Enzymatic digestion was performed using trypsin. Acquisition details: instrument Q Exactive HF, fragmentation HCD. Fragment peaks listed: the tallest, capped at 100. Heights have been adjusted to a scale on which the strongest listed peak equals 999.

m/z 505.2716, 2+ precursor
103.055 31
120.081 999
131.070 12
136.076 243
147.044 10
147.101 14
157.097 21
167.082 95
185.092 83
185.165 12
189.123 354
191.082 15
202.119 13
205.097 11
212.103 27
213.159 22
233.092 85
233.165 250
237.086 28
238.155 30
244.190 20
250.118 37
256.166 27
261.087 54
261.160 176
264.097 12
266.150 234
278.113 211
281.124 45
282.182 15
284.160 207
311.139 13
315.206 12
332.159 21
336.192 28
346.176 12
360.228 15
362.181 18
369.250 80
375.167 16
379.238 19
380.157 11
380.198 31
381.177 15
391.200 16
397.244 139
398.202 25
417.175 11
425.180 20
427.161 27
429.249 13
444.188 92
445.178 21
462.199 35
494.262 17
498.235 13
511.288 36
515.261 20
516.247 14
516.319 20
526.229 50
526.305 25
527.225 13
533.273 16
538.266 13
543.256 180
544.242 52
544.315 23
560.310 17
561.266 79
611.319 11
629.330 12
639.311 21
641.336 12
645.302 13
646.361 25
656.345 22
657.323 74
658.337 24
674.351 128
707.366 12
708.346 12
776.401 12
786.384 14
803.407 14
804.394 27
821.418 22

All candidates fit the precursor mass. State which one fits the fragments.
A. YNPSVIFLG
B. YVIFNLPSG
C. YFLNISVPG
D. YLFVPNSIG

A. The number of matched b and y ions is 8 for A, 0 for B, 2 for C and 2 for D.

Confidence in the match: very high
Annotated peaks:
- Imm-F, 120.081
- y2, 189.123
- int. IF-CO, 233.165
- Imm-Y, 136.076
- int. PSV-H2O, 266.150
- b2, 278.113
- int. PSV, 284.160
- b5-H2O, 543.256
- int. IF, 261.160
- int. PSVI, 397.244
- b6, 674.351
- int. PS-H2O, 167.082
- b4-H2O, 444.188
- int. PS, 185.092
- b5, 561.266
- b6-NH3, 657.323
- b2-NH3, 261.087
- b5-NH3, 544.242
- a2, 250.118
- b4, 462.199
- y3, 336.192
- int. NP, 212.103
- b7-NH3, 804.394
- int. NPSV, 398.202
- int. PSVIF, 544.315
- b6-H2O, 656.345
- int. VI, 213.159
- b7, 821.418
- int. PS-CO, 157.097
- a5, 533.273
- b3, 375.167
- int. VIF, 360.228
- b7-H2O, 803.407
- int. VI-CO, 185.165